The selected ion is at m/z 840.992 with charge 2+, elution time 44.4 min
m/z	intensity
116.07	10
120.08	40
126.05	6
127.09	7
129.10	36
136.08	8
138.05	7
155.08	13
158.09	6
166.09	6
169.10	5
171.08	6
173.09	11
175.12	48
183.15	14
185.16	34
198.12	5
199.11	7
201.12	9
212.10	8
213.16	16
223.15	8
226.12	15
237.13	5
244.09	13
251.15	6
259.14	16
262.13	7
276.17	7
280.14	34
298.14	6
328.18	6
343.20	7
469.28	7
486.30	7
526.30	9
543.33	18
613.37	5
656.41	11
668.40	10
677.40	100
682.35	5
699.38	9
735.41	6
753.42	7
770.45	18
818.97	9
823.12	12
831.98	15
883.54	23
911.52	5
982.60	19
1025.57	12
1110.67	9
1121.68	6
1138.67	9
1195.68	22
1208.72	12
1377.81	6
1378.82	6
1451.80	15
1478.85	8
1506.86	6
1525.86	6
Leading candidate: VIDQSRVLNLGPITR - near certain, 99%
Molecular formula: C73H129N23O22 | Theoretical neutral mass: 1679.9683 Da | Intensity explained: 62% | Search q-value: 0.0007 | Order taken from the database: V1-I2, S5-R6, P12-I13
What each peak is:
175.12 y1
276.17 y2
486.30 y4
543.33 y5
656.41 y6
770.45 y7
883.54 y8
982.60 y9
613.37 y11++
677.40 y12++
213.16 b2
328.18 b3
699.38 b6
911.52 b8
1025.57 b9
1138.67 b10
1195.68 b11
1506.86 b14
158.09 y1-NH3
259.14 y2-NH3
469.28 y4-NH3
526.30 y5-NH3
753.42 y7-NH3
1121.68 y10-NH3
1208.72 y11-NH3
668.40 y12-H2O++
1451.80 y13-NH3
682.35 b6-NH3
185.16 a2
1110.67 a10
831.98 precursor-H2O++
127.09 int(GP-CO)
155.08 int(GP)
244.09 int(DQ)

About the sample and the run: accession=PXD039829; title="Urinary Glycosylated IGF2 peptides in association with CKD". Species sampled: Homo sapiens. Sample conditions: material: urine; method: CE-MS/MS, Orbitrap Velos, positive mode, HCD. Proteolytic digestion was not part of the sample preparation.